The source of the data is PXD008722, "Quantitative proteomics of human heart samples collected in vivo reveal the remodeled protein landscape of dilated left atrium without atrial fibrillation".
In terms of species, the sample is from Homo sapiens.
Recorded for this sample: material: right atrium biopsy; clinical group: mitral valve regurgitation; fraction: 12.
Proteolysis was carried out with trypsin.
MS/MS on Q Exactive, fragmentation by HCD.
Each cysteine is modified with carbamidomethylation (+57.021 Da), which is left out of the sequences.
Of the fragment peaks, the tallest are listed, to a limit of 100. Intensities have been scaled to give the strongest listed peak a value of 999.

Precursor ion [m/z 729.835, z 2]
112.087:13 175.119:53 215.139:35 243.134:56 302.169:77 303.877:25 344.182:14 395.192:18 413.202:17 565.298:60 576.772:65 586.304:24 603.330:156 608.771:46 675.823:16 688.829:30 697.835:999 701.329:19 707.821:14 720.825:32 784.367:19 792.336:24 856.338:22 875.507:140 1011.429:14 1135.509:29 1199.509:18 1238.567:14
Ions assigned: y1 +R at 175.119, y5 at 603.330, y10++ at 608.771, b2 +IE at 243.134, b3 +T at 344.182, b7 at 856.338, y5-NH3 at 586.304, y6-NH3 at 701.329, y8-NH3 at 1011.429, y10-NH3 at 1199.509, y10-CH4SO++ at 576.772, b4-H2O at 413.202, b7-CH4SO at 792.336, a2 at 215.139, precursor-CH4SO++ at 697.835, precursor-H2O++ at 720.825, R-NH3 immonium at 112.087
Best hit: IETSYM(ox)DGTNRR, 0.90
PTMs: oxidation on M6
Cleavages seen: 4 of 11
Source protein: Nidogen-1 (NID1, P14543)
Position in protein: 1090-1101
Taxon: Homo sapiens
Residues the ladder does not order: I1-E2, S4-D7, G8-R11